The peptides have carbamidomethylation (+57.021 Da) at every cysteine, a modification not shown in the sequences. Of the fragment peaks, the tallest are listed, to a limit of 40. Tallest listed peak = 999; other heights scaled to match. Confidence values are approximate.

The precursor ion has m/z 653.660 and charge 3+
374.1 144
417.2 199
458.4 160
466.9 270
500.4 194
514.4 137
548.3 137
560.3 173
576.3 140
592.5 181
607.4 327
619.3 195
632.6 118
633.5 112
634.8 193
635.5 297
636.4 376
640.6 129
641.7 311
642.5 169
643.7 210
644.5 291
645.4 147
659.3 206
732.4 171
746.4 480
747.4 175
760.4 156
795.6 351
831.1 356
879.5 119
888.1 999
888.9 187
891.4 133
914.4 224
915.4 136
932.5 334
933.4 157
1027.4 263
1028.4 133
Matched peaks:
y8++ 466.9
b10++ or y9-H2O++ 514.4
y5+ 560.3
b11++ 607.4
y6+ 659.3
y7+ 746.4
y7+ 13C 747.4
y14++ 795.6
y15++ 831.1
y16++ 888.1
b9+ 914.4
y8+ 932.5
y8+ 13C 933.4
b10+ 1027.4
b10+ 13C 1028.4
Match: ALNADDGKEIWSVNLGEK (confidence 0.90)
Formula: C85H135N23O30
Explained intensity: 50%
Cleavages seen: 8 of 17
Precursor neutral mass: 1957.958 Da

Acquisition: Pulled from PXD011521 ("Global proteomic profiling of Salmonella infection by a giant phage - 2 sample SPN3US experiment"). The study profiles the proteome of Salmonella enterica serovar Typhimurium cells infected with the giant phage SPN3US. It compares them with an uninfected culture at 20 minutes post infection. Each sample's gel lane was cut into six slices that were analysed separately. Enzymatic digestion was performed using trypsin. Spectra from LTQ Orbitrap Velos. Fragment masses are of low resolution, good to about 0.5 m/z.